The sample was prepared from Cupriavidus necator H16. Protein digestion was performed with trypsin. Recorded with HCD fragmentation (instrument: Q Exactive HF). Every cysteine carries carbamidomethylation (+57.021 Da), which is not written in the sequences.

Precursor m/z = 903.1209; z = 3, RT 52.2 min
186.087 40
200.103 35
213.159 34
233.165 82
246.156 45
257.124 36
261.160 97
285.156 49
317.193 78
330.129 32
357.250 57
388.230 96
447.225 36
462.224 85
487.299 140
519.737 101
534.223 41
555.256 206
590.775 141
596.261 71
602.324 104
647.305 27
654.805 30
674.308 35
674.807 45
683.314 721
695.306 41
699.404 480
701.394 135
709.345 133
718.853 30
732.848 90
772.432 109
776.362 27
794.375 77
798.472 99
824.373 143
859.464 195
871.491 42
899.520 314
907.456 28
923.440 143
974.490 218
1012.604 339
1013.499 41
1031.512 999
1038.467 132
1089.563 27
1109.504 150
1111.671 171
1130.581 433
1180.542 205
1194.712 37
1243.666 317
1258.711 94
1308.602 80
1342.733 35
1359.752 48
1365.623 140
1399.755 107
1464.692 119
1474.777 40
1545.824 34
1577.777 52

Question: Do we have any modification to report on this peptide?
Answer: Modifications to report: none.

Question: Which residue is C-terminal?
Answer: Arginine, written R.

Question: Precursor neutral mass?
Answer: It is 2706.341 Da, since (m/z − 1.00728) × 3 gives that value.

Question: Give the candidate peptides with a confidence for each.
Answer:
- HACNLLDVDAAQGVLVGDSAVDVAAAR (0.99)

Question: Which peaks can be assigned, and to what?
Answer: y2 246.156, y3 317.193, y4 388.230, y5 487.299, y6 602.324, y7 701.394, y8 772.432, y9 859.464, y10 974.490, y11 1031.512, y12 1130.581, y13 1243.666, y14 1342.733, y15 1399.755, b5 596.261, b6 709.345, b7 824.373, b8 923.440, b8++ 462.224, b9 1038.467, b9++ 519.737, b10 1109.504, b10++ 555.256, b11 1180.542, b11++ 590.775, b12 1308.602, b12++ 654.805, b13 1365.623, b13++ 683.314, b14 1464.692, b14++ 732.848, b15 1577.777, y11-H2O 1013.499, b13-H2O++ 674.308, b13-NH3++ 674.807, int. QG 186.087, int. AQ 200.103, int. VL 213.159, int. AQG 257.124, int. QGV 285.156, int. DVD 330.129
Apparently also in the isolation window: LFADTM[Oxidation]VITVPASSPIK (2+), giving b2 261.160, y3 357.250, b4 447.225, b6 695.306, y7 699.404, b7 794.375, y8 798.472, y9 899.520, b8 907.456, y10 1012.604, y11 1111.671, y12 1258.711, y13 1359.752, y14 1474.777, y15 1545.824